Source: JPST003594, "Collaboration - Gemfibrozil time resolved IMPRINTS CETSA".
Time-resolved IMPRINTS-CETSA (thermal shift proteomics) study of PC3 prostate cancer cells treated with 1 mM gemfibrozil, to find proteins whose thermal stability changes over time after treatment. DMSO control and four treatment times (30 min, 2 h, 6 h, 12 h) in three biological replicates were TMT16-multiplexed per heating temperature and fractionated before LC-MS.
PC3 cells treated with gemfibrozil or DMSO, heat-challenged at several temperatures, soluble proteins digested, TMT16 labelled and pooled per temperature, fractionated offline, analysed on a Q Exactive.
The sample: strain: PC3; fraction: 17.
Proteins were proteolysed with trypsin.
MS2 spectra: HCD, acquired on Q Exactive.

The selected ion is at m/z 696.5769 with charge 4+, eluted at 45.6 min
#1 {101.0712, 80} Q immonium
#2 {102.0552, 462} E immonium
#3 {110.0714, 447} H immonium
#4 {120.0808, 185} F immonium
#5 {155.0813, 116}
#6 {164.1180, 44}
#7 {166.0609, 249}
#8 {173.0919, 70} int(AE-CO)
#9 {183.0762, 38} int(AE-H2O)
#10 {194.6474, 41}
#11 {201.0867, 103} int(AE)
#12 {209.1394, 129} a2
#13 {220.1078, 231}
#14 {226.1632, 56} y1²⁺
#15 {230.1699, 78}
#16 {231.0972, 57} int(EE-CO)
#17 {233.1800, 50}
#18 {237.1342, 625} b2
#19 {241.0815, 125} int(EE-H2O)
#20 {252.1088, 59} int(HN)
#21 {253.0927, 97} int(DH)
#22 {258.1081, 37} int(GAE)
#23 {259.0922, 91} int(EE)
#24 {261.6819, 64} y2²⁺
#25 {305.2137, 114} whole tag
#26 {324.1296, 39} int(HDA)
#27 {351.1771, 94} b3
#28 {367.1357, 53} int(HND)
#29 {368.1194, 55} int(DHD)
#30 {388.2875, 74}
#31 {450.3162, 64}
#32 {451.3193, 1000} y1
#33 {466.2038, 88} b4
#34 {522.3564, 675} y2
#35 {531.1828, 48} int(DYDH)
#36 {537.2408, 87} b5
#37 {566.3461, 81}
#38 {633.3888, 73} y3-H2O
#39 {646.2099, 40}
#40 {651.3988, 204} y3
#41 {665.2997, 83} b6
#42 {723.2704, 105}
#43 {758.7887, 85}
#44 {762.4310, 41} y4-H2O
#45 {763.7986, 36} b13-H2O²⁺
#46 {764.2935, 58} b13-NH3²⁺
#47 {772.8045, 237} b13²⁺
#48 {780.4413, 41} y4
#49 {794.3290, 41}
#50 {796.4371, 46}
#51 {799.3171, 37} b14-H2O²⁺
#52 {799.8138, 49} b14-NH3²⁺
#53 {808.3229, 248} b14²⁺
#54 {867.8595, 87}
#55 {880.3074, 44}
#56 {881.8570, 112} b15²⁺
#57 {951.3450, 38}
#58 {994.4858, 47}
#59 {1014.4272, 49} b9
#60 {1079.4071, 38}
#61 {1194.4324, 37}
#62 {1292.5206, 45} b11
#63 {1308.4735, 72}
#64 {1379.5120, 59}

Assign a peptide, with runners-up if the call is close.
VHNDAQSFDYDHDAFLGAEEAK(tmtpro)
Confidence: 0.99

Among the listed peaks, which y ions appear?
y1, y2, y3 and y4.

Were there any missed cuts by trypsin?
None were missed.